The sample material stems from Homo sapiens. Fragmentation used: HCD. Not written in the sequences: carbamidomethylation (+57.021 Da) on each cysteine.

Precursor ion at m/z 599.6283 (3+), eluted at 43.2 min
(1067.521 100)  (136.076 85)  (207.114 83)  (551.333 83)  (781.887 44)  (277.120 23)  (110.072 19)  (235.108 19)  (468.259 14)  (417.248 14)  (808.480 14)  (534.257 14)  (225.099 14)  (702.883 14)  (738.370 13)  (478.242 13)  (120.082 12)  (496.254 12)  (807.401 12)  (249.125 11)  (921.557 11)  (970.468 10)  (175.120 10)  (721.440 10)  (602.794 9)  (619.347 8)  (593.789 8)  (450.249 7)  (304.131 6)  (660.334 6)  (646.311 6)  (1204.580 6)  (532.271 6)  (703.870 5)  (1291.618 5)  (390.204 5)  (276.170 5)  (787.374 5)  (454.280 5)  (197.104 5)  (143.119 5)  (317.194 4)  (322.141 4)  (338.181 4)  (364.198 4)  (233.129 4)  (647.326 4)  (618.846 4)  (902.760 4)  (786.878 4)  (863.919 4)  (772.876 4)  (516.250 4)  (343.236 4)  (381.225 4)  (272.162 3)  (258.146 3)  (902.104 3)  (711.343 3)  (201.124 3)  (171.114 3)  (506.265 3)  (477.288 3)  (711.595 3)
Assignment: AYSALSHPYFQDLER
Posterior probability: 0.99
Other possibilities: n/a
Monoisotopic mass: 1795.8529 Da
Backbone bonds with an ion: 11 of 14
Observed mass: 1795.863 Da
Stretches of unproven order: A1-Y2, A4-L5, L13-E14
Peak annotations:
110.07 → H immonium
120.08 → F immonium
136.08 → Y immonium
175.12 → y1
197.10 → internal SH-CO
201.12 → internal LS
207.11 → a2
225.10 → internal SH
235.11 → b2
272.16 → internal SAL
304.13 → b3-H2O
322.14 → b3
338.18 → internal LSH
417.25 → y3
506.27 → b5
532.27 → y4
593.79 → y9-H2O++
602.79 → y9++
646.31 → y10++
660.33 → y5
738.37 → y12++
772.88 → y13-H2O++
781.89 → y13++
807.40 → y6
970.47 → y7
1067.52 → y8
1204.58 → y9
1291.62 → y10